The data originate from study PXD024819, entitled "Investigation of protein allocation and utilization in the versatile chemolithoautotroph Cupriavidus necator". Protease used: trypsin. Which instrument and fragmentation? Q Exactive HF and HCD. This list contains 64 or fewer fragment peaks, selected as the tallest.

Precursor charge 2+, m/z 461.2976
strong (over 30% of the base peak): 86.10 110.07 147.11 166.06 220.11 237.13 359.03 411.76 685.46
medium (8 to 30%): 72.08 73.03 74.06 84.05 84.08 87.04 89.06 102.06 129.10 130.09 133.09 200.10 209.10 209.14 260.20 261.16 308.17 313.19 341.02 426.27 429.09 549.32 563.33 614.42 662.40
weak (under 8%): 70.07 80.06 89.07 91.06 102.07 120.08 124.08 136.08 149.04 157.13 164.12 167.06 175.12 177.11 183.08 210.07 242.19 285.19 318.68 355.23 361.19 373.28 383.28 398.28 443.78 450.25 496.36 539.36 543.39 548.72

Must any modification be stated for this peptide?
No, none to report.

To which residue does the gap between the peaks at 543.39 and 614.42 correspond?
It works out to 71.03, which fits alanine (A) (residue mass 71.04).

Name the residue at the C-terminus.
That is lysine (K).

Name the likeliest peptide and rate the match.
VHAAGLIIK
Posterior probability: 0.99

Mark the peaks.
[(147.11, "y1 +K"), (260.20, "y2 +I"), (373.28, "y3 +I"), (543.39, "y5 +GL"), (614.42, "y6 +A"), (685.46, "y7 +A"), (411.76, "y8 2+ +H"), (237.13, "b2 +VH"), (308.17, "b3 +A"), (549.32, "b6 +AGL"), (662.40, "b7 +I"), (129.10, "y1-H2O"), (130.09, "y1-NH3"), (242.19, "y2-H2O"), (209.14, "a2"), (200.10, "internal AAG"), (209.10, "internal HA"), (313.19, "internal AAGL"), (355.23, "internal AGLI"), (72.08, "V immonium"), (84.08, "K-NH3 immonium"), (86.10, "L/I immonium"), (110.07, "H immonium")]

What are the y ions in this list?
y1, y2, y3, y5, y6, y7 and y8.

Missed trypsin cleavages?
None were missed.